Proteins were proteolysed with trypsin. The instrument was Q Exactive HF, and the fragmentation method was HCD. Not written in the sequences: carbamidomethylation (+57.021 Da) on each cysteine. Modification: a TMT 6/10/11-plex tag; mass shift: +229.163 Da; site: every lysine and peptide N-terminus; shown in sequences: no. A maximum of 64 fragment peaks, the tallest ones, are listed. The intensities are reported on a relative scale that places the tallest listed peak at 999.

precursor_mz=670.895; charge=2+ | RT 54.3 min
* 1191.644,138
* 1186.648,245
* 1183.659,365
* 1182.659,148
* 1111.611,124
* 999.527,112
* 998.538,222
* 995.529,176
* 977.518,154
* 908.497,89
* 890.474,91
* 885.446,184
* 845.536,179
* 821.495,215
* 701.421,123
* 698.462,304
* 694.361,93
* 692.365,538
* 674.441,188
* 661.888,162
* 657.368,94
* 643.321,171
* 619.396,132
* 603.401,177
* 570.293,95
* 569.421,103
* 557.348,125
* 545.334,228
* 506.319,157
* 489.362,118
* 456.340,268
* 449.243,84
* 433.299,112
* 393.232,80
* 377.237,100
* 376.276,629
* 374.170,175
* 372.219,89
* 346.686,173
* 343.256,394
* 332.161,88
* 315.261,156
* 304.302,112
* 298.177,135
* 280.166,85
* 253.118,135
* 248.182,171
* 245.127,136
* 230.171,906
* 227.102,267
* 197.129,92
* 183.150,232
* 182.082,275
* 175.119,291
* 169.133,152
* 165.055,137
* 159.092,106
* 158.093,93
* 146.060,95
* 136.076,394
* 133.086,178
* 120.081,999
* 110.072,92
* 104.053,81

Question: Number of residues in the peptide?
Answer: Length: 9 residues.

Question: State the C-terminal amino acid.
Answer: R (arginine).

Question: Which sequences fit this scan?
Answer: LILEFFSSR
Confidence: confident

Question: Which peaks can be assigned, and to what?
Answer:
120.081,imm(F)
158.093,y1-NH3
175.119,y1
230.171,cleaved tag
245.127,y2-NH3
315.261,a1
332.161,y3-NH3
343.256,b1
456.340,b2
569.421,b3
643.321,y5
661.888,precursor-H2O++
698.462,b4
845.536,b5
885.446,y7
998.538,y8

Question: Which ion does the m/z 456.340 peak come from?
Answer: At m/z 456.340: b2, corresponding to the first 2 residues (LI), charge 1+.

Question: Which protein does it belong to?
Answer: Anaphase-promoting complex subunit 1 (Anapc1, A6HQ36), residues 1816 to 1824.

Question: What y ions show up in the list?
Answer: y1, y5, y7 and y8.